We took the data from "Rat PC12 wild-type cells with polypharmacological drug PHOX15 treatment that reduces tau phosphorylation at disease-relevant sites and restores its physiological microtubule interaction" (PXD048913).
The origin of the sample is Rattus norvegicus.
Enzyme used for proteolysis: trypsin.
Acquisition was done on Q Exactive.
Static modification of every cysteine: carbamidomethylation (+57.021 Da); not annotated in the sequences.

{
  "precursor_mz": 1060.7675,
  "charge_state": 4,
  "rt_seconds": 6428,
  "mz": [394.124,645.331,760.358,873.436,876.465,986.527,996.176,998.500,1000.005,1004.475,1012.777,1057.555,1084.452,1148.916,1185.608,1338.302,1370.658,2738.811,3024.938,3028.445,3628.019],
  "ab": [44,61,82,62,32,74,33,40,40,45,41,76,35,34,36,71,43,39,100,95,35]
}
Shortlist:
1) EVPPPQQPLRPPSPAEDEKMPPYDEETQAIIDAAQEAR - 60%
Neutral mass: 4239.041 Da
Annotation: y6+ = 645.331; y7+ = 760.358; b8+ = 873.436; b9+ = 986.527; y10+ = 1057.555; y11+ = 1185.608